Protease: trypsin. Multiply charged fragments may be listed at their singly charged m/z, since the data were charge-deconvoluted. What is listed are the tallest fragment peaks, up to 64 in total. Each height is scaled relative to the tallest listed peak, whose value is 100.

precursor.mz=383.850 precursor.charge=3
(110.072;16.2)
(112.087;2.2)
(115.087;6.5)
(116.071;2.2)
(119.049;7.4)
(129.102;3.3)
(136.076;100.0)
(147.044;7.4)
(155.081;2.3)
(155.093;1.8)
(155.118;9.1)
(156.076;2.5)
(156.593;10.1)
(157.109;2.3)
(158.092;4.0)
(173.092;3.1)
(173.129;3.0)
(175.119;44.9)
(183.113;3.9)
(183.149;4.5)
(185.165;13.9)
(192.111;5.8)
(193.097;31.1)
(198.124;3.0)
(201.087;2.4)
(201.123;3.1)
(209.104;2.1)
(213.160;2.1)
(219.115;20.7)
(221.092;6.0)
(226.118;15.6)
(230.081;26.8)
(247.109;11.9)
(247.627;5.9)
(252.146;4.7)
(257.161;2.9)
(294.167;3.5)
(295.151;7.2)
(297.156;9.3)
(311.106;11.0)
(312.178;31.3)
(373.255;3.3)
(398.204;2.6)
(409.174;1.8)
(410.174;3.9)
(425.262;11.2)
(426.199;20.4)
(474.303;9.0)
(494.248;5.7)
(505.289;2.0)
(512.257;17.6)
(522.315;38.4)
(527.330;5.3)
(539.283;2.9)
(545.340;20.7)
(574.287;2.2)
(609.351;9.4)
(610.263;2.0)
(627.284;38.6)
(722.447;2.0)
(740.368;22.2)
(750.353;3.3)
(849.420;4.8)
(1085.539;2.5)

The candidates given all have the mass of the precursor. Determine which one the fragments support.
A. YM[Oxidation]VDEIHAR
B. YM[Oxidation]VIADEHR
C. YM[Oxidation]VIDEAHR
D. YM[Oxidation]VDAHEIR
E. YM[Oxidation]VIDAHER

Answer: C
b and y ions matched to peaks: 5 for A, 7 for B, 9 for C, 4 for D and 6 for E.

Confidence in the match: firm
Peaks accounted for: y_1 +R 175.119, y_2 +H 312.178, y_2^2 156.593, y_3^2 +A 192.111, y_4 +E 512.257, y_5 +D 627.284, y_6 +I 740.368, b_2 +YM[Oxidation] 311.106, b_3 +V 410.174, y_1-H2O 157.109, y_1-NH3 158.092, y_2-H2O 294.167, y_2-NH3 295.151, y_4-H2O 494.248, y_4-H2O^2 247.627, y_5-NH3 610.263, b_2-CH4SO 247.109, b_5-CH4SO 574.287, internal EA-CO 173.092, internal VI-CO 185.165, internal EA 201.087, internal AH 209.104, internal VI 213.160, Imm-H 110.072, Imm-R-NH3 112.087, Imm-Y 136.076